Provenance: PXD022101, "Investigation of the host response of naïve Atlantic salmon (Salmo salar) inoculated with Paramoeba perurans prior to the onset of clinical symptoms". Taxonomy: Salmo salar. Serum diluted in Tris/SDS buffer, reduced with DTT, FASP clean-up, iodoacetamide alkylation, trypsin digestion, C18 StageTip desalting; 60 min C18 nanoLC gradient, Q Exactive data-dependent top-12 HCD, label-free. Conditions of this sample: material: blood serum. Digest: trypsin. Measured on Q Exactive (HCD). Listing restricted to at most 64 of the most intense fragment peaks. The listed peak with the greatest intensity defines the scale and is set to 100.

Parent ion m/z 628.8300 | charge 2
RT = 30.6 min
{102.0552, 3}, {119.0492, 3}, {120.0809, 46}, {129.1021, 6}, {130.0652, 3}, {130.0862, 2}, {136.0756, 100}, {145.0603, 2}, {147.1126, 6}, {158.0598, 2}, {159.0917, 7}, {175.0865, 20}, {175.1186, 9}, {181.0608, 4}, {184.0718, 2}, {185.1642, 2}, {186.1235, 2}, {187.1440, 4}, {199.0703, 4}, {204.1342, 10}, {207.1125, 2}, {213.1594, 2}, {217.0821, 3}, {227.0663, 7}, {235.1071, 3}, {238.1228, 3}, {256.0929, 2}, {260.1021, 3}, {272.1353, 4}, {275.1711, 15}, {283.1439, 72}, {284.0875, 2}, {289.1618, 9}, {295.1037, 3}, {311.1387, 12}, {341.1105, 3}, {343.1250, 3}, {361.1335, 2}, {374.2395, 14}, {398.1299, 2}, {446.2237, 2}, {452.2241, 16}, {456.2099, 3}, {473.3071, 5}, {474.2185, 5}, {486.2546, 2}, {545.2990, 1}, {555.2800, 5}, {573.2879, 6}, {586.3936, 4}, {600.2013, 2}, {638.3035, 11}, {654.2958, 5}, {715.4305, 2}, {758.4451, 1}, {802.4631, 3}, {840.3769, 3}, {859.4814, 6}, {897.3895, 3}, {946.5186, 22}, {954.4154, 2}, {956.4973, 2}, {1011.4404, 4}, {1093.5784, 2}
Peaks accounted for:
m/z 147.1126: y(1)
m/z 204.1342: y(2)
m/z 275.1711: y(3)
m/z 374.2395: y(4)
m/z 473.3071: y(5)
m/z 586.3936: y(6)
m/z 715.4305: y(7)
m/z 802.4631: y(8)
m/z 859.4814: y(9)
m/z 946.5186: y(10)
m/z 1093.5784: y(11)
m/z 311.1387: b(2)
m/z 129.1021: y(1)-18
m/z 130.0862: y(1)-17
m/z 186.1235: y(2)-18
m/z 283.1439: a(2)
m/z 145.0603: int SG
m/z 185.1642: int LV-28
m/z 199.0703: int SE-18
m/z 207.1125: int FS-28
m/z 213.1594: int LV
m/z 217.0821: int SE
m/z 235.1071: int FS
m/z 361.1335: int SGSE
m/z 102.0552: imm(E)
m/z 120.0809: imm(F)
m/z 136.0756: imm(Y)
Ranking:
1. YFSGSELVVAGK	0.99
Elemental formula: C58H89N13O18
Precursor mass error: +0.5 ppm
Bond coverage: 11 of 11
Neutral mass: 1255.645 Da